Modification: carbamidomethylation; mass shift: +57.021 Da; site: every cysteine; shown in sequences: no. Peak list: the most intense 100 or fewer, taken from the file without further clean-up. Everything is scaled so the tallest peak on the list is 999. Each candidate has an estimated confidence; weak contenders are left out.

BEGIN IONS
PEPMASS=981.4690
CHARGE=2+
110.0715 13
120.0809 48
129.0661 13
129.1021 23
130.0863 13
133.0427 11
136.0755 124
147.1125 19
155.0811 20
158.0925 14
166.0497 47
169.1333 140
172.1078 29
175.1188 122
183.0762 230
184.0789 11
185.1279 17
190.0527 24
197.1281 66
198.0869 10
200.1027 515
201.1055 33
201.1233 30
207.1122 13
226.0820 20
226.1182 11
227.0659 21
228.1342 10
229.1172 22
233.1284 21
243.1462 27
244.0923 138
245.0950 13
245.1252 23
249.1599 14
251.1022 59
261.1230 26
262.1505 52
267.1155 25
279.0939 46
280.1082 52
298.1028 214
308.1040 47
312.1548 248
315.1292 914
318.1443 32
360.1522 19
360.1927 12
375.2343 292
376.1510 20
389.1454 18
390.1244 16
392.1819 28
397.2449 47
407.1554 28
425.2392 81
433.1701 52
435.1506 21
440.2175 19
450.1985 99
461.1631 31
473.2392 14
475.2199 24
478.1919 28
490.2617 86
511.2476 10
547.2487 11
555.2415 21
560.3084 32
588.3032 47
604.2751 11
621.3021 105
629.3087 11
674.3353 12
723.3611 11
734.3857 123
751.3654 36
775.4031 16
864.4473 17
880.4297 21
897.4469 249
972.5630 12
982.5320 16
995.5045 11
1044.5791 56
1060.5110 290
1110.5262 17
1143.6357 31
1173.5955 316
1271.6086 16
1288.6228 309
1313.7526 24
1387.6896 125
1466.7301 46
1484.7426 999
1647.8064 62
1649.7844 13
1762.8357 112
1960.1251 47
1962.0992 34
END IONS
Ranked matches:
* AQDYPVDLYYLMDLSR (99%)
PTMs: none; Calculated mass: 1960.9241 Da; Precursor error: -0.3 ppm; Backbone bonds with an ion: 14 of 15; Observed mass: 1960.923 Da
Ions assigned: Y immonium (136.0755), y(1)-NH3+ (158.0925), int(PV-CO) (169.1333), a(2)+ (172.1078), y(1)+ (175.1188), b(2)-NH3+ (183.0762), b(2)-NH3+ isotope (184.0789), int(PV) (197.1281), b(2)+ (200.1027), b(2)+ isotope (201.1055), int(LS) (201.1233), int(DL) (229.1172), int(YP-CO) (233.1284), int(QD) (244.0923), int(QD) isotope (245.0950), y(2)-NH3+ (245.1252), int(YP) (261.1230), y(2)+ (262.1505), b(3)-NH3+ (298.1028), int(PVD) (312.1548), b(3)+ (315.1292), int(YPV) (360.1927), y(3)+ (375.2343), int(DYP) (376.1510), int(DLY) (392.1819), int(QDY) (407.1554), int(PVDL) (425.2392), int(LYY) (440.2175), a(4)+ (450.1985), b(4)-NH3+ (461.1631), y(4)-NH3+ (473.2392), int(DYPV) (475.2199), b(4)+ (478.1919), y(4)+ (490.2617), int(DLYY) (555.2415), int(PVDLY) (588.3032), y(5)-NH3+ (604.2751), y(5)+ (621.3021), y(6)+ (734.3857), int(PVDLYY) (751.3654), y(7)-NH3+ (880.4297), y(7)+ (897.4469), y(8)+ (1060.5110), y(9)+ (1173.5955), y(10)+ (1288.6228), y(11)+ (1387.6896), y(12)-H2O+ (1466.7301), y(12)+ (1484.7426), y(13)+ (1647.8064), y(14)+ (1762.8357)

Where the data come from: Organisms in this study: Spodoptera frugiperda and Trichoplusia ni. Recorded for this sample: strain: Sf21; material: cells; extract: tryptic peptides, high pH reversed-phase prefractionated; method: MaxQuant Andromeda peak list, HCD FTMS. Digestion protease: trypsin. Note that fragments of known charge are reported as if singly charged.